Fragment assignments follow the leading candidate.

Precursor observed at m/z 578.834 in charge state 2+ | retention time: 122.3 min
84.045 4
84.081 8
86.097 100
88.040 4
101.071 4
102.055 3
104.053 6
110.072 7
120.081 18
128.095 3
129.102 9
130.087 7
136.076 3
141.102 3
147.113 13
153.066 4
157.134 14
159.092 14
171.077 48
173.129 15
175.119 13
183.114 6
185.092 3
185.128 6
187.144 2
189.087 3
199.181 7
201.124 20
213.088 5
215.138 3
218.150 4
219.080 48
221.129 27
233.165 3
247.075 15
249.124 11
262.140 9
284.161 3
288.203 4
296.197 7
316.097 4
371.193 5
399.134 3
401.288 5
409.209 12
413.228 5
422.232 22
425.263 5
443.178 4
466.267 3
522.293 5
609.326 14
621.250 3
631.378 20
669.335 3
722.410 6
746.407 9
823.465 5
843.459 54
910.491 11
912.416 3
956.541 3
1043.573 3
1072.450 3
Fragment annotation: 84.045 is immonium E-H2O, 86.097 is immonium L/I, 88.040 is immonium D, 102.055 is immonium E, 173.129 is a2, 175.119 is y1, 183.114 is b2-H2O, 185.092 is internal PD-CO, 201.124 is b2, 213.088 is internal PD, 288.203 is y2, 296.197 is b3-H2O, 401.288 is y3, 413.228 is y7-H2O++, 422.232 is y7++, 443.178 is internal PDTE, 522.293 is y9++, 609.326 is b6-H2O, 631.378 is y5, 746.407 is y6, 843.459 is y7, 956.541 is y8, 1043.573 is y9
Potential peptides:
1. LSIPDTEILR (prob. 99%)
Formula: C51H89N13O17 | Explained intensity: 47% | Cleavages seen: 8 of 9 | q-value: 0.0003
Looks chimeric with: TFLIWC[+57.0215]NEEDHLR (3+, m/z 578.28): 249.124 is b2, 425.263 is y3, 669.335 is y5, 912.416 is y7, 1072.450 is y8

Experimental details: The study covers Caenorhabditis elegans and Homo sapiens. Digestion: trypsin. The instrument was Q Exactive HF, and the fragmentation method was HCD.